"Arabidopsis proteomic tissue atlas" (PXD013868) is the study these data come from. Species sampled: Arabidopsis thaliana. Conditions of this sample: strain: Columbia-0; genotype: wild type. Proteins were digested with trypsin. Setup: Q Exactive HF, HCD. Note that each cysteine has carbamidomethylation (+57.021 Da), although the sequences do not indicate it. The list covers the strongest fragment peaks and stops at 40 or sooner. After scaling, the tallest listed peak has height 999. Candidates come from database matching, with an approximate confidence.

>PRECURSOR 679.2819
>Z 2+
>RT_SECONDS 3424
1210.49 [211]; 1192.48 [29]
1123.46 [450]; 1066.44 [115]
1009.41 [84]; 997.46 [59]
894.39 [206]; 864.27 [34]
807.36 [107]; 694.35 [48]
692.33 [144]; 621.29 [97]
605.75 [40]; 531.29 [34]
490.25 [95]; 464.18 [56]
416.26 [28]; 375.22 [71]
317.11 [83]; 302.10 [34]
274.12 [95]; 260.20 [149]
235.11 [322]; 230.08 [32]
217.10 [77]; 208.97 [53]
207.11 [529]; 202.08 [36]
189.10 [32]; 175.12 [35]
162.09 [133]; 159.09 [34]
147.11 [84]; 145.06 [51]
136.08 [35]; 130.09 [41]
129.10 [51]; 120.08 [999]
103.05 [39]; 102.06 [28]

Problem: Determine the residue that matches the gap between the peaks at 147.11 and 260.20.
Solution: They sit 113.09 apart, and that matches leucine or isoleucine (L/I) (residue mass 113.08).

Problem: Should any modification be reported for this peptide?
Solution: No modifications to list.

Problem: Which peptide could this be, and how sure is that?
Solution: FSGGDSDAMDDLK
Estimated confidence: very high, 99%

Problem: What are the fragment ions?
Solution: F immonium 120.08 | y_1-H2O 129.10 | y_1-NH3 130.09 | int(SG) 145.06 | y_1 147.11 | int(SGG) 202.08 | a_2 207.11 | b_2-H2O 217.10 | int(GGD) 230.08 | b_2 235.11 | y_2 260.20 | b_3-H2O 274.12 | int(SGGD) 317.11 | y_3 375.22 | b_5 464.18 | y_4 490.25 | y_12^2+ 605.75 | y_5 621.29 | y_6 692.33 | y_7 807.36 | y_8 894.39 | y_9 1009.41 | y_10 1066.44 | y_11 1123.46 | y_12-H2O 1192.48 | y_12 1210.49